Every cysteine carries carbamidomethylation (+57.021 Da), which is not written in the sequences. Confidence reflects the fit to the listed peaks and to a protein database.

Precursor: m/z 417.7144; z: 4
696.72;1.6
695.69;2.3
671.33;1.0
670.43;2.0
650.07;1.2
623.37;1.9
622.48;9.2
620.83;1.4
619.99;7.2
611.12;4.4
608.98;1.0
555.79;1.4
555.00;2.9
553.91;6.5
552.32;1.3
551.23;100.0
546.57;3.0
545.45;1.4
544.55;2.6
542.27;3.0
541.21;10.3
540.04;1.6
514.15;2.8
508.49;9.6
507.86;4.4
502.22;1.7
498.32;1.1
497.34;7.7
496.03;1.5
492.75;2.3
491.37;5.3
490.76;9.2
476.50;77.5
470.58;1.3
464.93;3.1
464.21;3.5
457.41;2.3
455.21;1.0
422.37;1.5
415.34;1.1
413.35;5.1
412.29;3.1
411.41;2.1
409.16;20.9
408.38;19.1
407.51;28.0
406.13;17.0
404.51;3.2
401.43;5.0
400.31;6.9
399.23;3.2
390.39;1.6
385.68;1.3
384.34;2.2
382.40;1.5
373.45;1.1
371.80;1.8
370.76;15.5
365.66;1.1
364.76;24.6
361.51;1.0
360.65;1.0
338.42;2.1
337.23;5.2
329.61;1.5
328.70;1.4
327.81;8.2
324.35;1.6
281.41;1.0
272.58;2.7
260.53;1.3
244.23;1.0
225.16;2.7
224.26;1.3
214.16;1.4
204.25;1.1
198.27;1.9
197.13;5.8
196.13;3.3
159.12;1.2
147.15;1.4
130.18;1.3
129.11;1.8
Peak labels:
490.76: y7^2+
327.81: y7^3+
370.76: y8^3+ +E
619.99: y9^2+ +E
476.50: y11^3+ +GM
225.16: b2-NH3
412.29: b4-H2O
541.21: b5-H2O
622.48: b10-H2O^2+
Interpretation: QIGMEEHWLHFLK
Assignment confidence: 99%
Also possible: none found
Molecular formula: C78H114N20O19S
Calculated monoisotopic mass: 1666.8290 Da
Mass error: -0.3 ppm
Matched intensity: 28%
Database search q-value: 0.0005
Precursor neutral mass: 1666.828 Da

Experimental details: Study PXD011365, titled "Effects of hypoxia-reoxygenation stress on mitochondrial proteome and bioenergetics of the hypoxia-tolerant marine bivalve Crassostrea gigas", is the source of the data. Sample origin: Magallana gigas. Conditions of this sample: material: gill mitochondria; extract: phosphoprotein-enriched mitochondrial proteins. Digestion of the proteins employed trypsin. The fragment scans are low resolution (about ±0.5 m/z).